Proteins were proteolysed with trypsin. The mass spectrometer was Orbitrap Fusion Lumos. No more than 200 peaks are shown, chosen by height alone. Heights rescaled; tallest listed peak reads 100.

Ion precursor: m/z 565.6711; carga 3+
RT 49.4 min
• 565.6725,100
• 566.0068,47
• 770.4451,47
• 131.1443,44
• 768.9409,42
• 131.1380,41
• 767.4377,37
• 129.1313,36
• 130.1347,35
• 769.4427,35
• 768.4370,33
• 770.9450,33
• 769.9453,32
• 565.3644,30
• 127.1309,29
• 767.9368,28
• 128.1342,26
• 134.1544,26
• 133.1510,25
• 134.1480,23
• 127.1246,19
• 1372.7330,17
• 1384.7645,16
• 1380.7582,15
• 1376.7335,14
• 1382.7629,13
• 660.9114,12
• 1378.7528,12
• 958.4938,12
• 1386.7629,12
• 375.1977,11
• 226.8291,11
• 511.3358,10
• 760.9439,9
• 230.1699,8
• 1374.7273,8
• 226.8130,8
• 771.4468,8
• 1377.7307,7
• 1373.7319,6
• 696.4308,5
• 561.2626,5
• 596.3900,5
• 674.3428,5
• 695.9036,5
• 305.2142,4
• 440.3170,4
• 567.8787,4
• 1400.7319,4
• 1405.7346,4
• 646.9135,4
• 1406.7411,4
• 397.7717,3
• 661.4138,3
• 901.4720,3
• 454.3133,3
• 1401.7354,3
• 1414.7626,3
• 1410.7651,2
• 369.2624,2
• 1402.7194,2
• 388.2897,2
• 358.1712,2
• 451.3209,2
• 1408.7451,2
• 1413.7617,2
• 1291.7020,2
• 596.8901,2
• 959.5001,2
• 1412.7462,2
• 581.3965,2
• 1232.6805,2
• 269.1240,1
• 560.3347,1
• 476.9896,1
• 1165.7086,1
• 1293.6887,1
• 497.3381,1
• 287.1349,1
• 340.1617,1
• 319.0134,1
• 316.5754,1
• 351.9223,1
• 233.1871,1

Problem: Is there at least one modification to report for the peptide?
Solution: Yes. On the peptide: a TMTpro tag on the N-terminus and a TMTpro tag on K1.

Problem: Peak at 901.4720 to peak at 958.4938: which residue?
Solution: Gap of 57.0218 observed, consistent with residue mass 57.0215 for glycine (G).

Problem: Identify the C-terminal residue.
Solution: R = arginine.

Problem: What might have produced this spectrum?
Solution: [TMTpro]-K[TMTpro]GINLGEAER, firm

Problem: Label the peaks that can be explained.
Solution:
375.1977  y3
561.2626  y5
674.3428  y6
901.4720  y8
958.4938  y9
369.2624  b1++
397.7717  b2++
454.3133  b3++
511.3358  b4++
567.8787  b5++
596.3900  b6++
660.9114  b7++
696.4308  b8++
760.9439  b9++
287.1349  y2-NH3
358.1712  y3-NH3
565.6725  precursor+++
305.2142  cleaved tag
127.1246  tag reporter
127.1309  tag reporter
128.1342  tag reporter
129.1313  tag reporter
130.1347  tag reporter
131.1380  tag reporter
131.1443  tag reporter
133.1510  tag reporter
134.1480  tag reporter
134.1544  tag reporter
566.0068  precursor+++ isotope
596.8901  b6++ isotope
661.4138  b7++ isotope
959.5001  y9 isotope

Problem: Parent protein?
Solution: NADP-dependent malic enzyme (B9G79_09885, A0A1Z3N8R4), residues 534 to 543.

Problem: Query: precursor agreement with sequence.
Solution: Using the theoretical m/z of 565.6730, one obtains an error of -3.4 ppm.

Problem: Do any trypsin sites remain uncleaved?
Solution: 1, on the C-terminal side of K1.

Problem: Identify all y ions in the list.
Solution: y3, y5, y6, y8 and y9.